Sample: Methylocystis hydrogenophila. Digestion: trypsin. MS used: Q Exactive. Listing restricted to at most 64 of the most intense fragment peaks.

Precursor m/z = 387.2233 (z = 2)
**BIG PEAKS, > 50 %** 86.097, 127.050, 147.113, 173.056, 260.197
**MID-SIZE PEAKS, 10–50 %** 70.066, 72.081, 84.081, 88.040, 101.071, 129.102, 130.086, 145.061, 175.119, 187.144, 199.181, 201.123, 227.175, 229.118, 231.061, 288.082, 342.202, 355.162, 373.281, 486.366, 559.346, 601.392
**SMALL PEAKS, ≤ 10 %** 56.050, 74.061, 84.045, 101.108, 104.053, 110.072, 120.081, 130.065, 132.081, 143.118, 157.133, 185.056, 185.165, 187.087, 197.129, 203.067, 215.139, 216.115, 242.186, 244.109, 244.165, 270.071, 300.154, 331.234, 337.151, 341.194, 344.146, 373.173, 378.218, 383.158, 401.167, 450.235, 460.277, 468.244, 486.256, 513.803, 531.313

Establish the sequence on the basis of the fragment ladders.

Precursor m/z 387.2233 at 2+ works out to 772.432 Da neutral mass.

y series from the C-terminal end, starting value H2O + H+ (19.018):
y1 147.113: +128.095 = K
y2 260.197: +113.084 = L/I
y3 373.281: +113.084 = L/I
y4 486.366: +113.085 = L/I
y5 601.392: +115.026 = D
Remainder from the last y ion to MH+: 172.05 = a mass that would fit D + G

b fragments, read from the N-terminus, starting with one proton (1.007):
b2 173.056: +172.049 = a mass that would fit D + G
b3 288.082: +115.026 = D
b4 401.167: +113.085 = L/I
Delta mass, final b ion to full peptide (MH+ minus water): 354.26 = an unread stretch

These singly charged ions give only part of the sequence: (172.049 Da)DLLLK. Mass does not tell L from I, so L stands for either.

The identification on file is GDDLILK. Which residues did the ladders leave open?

Gap 172.049 -> GD (172.048)
Total: 772.433 Da calculated, 772.432 Da from the precursor.

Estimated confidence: very strong, 99%
Assignments: immonium K-NH3 = 84.08 | immonium L/I = 86.10 | immonium D = 88.04 | immonium K = 101.11 | y1-H2O = 129.10 | y1-NH3 = 130.09 | a2 = 145.06 | y1 = 147.11 | b2 = 173.06 | internal LI-CO = 199.18 | internal DL-CO = 201.12 | internal DD-CO = 203.07 | internal LI = 227.18 | internal DL = 229.12 | internal DD = 231.06 | y2-H2O = 242.19 | y2 = 260.20 | b3-H2O = 270.07 | b3 = 288.08 | internal DLI = 342.20 | internal DDL = 344.15 | a4 = 373.17 | y3 = 373.28 | prec-H2O++ = 378.22 | b4-H2O = 383.16 | b4 = 401.17 | y4 = 486.37 | y5 = 601.39